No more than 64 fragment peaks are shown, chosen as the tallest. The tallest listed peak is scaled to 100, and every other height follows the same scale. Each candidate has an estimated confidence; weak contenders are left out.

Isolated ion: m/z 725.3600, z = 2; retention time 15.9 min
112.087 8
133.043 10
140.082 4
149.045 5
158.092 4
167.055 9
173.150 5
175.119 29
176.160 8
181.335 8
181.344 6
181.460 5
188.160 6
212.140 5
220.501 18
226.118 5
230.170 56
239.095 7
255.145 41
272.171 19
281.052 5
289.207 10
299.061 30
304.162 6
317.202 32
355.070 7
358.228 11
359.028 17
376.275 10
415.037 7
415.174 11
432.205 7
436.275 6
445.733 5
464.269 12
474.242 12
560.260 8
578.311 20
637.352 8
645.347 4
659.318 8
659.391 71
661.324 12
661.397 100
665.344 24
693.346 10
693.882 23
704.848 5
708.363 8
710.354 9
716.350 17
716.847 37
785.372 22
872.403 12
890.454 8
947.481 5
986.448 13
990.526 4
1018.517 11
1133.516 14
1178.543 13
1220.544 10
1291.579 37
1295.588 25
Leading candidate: (tmt)-SFNSPQGAC(cam)PR
Match confidence: 99%
Lower-ranked matches: none
Modifications: a TMT 6/10/11-plex tag on the N-terminus and carbamidomethylation on C9
Chemical formula: C58[13C]4H97N18[15N]O19S
Theoretical neutral mass: 1448.7033 Da
Precursor mass error: +1.5 ppm
Intensity explained: 47%
Backbone bonds with an ion: 9 of 10
Neutral mass: 1448.705 Da
Cleavage: one end was not made by the enzyme
Stretches of unproven order: P5-Q6
Assigned peaks: 112.087: imm R-NH3 | 133.043: imm C(cam) | 158.092: y1-NH3 | 175.119: y1 | 230.170: intact tag | 255.145: y2-NH3 | 272.171: y2 | 289.207: a1 | 317.202: b1 | 415.174: y3-NH3 | 432.205: y3 | 436.275: a2 | 464.269: b2 | 560.260: y5 | 578.311: b3 | 637.352: a4 | 665.344: b4 | 716.350: p-H2O(2+) | 716.847: p-NH3(2+) | 785.372: y7 | 872.403: y8 | 890.454: b6 | 947.481: b7 | 986.448: y9 | 990.526: a8 | 1018.517: b8 | 1133.516: y10 | 1178.543: b9

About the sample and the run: The sample was sourced from Oceanidesulfovibrio marinus. Sample details: run type: fraction series; strain: CS1; material: cells. Peptides were generated by digestion with trypsin. Mass spectrometer: Q Exactive Plus. Fragmentation method: HCD.